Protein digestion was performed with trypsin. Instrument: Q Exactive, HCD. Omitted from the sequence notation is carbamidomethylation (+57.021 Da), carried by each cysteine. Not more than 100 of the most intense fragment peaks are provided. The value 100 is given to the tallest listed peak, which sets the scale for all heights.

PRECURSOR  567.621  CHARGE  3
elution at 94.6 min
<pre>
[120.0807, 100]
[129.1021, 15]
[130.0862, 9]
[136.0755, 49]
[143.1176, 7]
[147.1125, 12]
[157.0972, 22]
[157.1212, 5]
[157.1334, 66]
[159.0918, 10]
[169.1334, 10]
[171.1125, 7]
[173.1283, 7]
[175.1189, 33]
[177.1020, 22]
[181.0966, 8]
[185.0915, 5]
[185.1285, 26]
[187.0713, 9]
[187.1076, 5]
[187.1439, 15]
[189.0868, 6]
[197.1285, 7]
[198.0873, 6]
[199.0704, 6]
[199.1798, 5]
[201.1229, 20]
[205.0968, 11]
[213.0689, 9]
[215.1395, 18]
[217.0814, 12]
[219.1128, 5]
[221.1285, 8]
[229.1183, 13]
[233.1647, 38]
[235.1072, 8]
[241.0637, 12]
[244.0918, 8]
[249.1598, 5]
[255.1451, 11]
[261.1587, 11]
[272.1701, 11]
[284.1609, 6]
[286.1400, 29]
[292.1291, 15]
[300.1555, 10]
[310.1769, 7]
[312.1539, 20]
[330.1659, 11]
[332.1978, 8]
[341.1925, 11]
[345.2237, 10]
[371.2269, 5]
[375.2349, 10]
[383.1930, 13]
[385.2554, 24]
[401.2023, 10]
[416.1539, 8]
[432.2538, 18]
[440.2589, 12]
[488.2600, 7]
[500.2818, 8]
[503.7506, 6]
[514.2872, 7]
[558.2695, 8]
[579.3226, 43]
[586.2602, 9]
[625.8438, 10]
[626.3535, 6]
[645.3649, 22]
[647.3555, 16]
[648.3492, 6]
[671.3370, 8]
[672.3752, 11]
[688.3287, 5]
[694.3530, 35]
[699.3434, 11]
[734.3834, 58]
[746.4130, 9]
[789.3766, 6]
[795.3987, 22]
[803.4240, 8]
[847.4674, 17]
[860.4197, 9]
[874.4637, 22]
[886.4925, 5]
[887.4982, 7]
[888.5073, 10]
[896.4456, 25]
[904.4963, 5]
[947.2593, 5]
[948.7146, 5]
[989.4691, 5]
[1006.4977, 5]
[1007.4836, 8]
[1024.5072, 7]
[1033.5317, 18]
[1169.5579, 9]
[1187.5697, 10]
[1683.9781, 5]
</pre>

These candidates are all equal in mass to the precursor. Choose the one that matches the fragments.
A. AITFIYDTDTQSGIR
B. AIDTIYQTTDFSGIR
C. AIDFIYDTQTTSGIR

The answer is B.

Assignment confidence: 0.99
Labelled peaks:
ion	m/z
F immonium	120.0807
Y immonium	136.0755
a2	157.1334
y1	175.1189
b2	185.1285
int FSG	292.1291
b3	300.1555
int IDT-H2O	312.1539
int IDT	330.1659
y3	345.2237
b4-H2O	383.1930
b4	401.2023
y4	432.2538
y9-H2O++	503.7506
b5	514.2872
y5	579.3226
y6	694.3530
y7	795.3987
y8	896.4456
y9-H2O	1006.4977
y9-NH3	1007.4836
y9	1024.5072
y10-H2O	1169.5579
y10	1187.5697